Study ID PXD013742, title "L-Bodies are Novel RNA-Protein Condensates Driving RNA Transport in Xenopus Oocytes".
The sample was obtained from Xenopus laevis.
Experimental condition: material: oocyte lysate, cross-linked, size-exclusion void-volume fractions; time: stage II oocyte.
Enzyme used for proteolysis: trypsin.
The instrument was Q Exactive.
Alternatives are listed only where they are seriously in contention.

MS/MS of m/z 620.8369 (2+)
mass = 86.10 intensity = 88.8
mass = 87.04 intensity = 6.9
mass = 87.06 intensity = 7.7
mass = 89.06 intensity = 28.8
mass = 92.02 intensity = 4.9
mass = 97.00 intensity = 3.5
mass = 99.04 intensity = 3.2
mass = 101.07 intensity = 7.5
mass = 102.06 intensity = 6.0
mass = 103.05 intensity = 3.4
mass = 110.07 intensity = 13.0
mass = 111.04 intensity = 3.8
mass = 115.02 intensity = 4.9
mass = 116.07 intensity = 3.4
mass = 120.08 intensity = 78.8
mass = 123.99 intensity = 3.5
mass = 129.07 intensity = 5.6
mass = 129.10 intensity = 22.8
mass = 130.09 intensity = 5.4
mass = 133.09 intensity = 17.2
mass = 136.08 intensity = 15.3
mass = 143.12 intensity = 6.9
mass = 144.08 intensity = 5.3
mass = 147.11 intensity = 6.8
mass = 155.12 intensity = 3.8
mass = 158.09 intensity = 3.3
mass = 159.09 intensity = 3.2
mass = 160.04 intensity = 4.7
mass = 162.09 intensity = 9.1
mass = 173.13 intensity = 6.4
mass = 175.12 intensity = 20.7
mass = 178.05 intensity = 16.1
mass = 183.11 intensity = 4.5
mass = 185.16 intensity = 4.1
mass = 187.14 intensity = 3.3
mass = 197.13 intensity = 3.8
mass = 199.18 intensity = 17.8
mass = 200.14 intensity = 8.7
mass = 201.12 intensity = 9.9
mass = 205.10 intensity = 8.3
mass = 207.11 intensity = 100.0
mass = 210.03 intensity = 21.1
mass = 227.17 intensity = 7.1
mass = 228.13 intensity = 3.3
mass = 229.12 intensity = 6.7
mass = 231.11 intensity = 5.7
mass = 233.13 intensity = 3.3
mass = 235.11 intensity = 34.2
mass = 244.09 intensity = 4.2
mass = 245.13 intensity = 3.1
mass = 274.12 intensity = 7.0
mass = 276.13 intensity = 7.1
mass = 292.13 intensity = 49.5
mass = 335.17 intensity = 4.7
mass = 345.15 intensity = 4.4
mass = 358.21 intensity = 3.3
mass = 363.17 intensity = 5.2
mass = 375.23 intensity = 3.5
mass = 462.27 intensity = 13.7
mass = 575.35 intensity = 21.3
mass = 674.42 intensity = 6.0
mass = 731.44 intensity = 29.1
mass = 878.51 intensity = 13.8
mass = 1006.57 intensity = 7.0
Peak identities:
y1 +R	175.12
y3 +SI	375.23
y4 +S	462.27
y5 +I	575.35
y6 +V	674.42
y7 +G	731.44
y8 +F	878.51
y10 +GA	1006.57
b2 +SF	235.11
b3 +G	292.13
b4 +A	363.17
y1-NH3	158.09
y3-NH3	358.21
b3-H2O	274.12
b4-H2O	345.15
a2	207.11
a4	335.17
int GA-CO	101.07
int GA	129.07
int IS-CO	173.13
int IS-H2O	183.11
int IS	201.12
int FG	205.10
int FGA	276.13
imm(L/I)	86.10
imm(F)	120.08
Hits: {"SFGAFGVISSIR": "very strong, 99%"}
PTMs: none
Chemical formula: C57H89N15O16
Mass error: -1.6 ppm
Share of listed intensity explained: 64%
Bonds covered: 9 of 11
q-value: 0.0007
Measured neutral mass: 1239.659 Da
Order not shown by the fragments: S1-F2, S10-I11